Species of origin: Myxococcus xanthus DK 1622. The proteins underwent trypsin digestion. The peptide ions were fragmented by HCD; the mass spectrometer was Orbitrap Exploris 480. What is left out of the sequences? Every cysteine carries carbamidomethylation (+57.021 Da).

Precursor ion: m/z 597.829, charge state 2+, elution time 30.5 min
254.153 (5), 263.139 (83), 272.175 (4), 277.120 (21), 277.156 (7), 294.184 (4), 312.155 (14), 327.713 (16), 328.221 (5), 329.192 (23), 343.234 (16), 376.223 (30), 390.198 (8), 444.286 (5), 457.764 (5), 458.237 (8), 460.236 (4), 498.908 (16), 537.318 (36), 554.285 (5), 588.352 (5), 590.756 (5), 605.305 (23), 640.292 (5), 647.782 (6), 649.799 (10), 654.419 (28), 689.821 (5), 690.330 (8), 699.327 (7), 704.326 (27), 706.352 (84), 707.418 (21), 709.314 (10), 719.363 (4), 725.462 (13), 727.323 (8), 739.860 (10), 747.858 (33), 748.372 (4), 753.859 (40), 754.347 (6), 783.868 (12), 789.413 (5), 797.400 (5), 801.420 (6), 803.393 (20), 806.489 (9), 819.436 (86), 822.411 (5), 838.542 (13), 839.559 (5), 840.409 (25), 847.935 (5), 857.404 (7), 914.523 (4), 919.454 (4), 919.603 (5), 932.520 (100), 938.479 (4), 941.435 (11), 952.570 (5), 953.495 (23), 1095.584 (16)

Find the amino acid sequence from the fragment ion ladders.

Charge 2+ and m/z 597.829 put the neutral mass of the precursor at 1193.643 Da.

y series, read from the C-terminus, starting from water plus a proton (19.018):
y2 272.175: +253.157 = possibly P + R (order not shown)
y3 329.192: +57.017 = G
y4 458.237: +129.045 = E
y5 605.305: +147.068 = F
y6 706.352: +101.047 = T
y7 819.436: +113.084 = L/I
y8 932.520: +113.084 = L/I
y9 1095.584: +163.064 = Y
MH+ - last y ion: 99.07 = V

Reading the b ions from the N-terminus, with a proton (1.007) as the start:
b2 263.139: +262.132 = possibly V + Y (order not shown)
b3 376.223: +113.084 = L/I

These singly charged ions give only part of the sequence: VYLLTFEG(253.157 Da). Mass does not tell L from I, so L stands for either.

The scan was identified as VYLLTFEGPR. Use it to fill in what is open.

The gap of 253.157 is PR, calculated 253.154.
Peptide mass: 1193.644 Da (calculated).

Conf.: 99%
Explained peaks: 263.139 b2; 272.175 y2; 277.120 FE internal; 277.156 YL internal; 328.221 LLT internal; 329.192 y3; 376.223 b3; 458.237 y4; 605.305 y5; 706.352 y6; 801.420 y7-H2O; 819.436 y7; 932.520 y8; 1095.584 y9